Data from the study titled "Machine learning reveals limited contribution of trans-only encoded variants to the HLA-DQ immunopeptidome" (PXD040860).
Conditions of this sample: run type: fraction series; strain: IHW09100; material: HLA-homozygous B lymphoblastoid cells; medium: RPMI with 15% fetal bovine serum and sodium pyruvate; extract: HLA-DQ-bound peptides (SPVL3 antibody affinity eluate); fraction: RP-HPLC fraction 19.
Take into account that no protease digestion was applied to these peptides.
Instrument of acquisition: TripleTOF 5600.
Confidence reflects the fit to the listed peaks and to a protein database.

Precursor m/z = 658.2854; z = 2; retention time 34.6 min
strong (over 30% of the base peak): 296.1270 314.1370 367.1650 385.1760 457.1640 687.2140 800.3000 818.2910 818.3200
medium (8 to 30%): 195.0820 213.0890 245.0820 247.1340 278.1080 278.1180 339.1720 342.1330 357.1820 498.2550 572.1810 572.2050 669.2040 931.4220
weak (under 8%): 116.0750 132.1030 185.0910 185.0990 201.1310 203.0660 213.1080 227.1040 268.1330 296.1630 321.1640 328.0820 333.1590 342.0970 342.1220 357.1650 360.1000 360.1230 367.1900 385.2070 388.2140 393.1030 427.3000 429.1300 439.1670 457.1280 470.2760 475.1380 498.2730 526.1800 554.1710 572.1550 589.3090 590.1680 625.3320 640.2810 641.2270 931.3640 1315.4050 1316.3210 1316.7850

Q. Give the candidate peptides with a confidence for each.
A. (pyro)-QTTALPDEDDDL 0.99

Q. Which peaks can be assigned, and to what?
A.
mz,ion
132.1030,y1
247.1340,y2
818.2910,y7
931.3640,y8
213.0890,b2
314.1370,b3
385.1760,b4
498.2550,b5
800.3000,y7-H2O
195.0820,b2-H2O
296.1270,b3-H2O
367.1650,b4-H2O
185.0910,a2
357.1820,a4
245.0820,int. DE
342.1330,int. PDE
457.1640,int. PDED
475.1380,int. DEDD
572.1810,int. PDEDD
687.2140,int. PDEDDD

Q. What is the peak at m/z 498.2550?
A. It is b5 at m/z 498.2550: the first 5 residues (QTTAL), charge 1+.

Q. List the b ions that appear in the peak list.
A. b2, b3, b4 and b5.

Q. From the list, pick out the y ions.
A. y1, y2, y7 and y8.

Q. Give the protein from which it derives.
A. GTP-binding nuclear protein Ran (RAN, P62826), residues 205 to 216.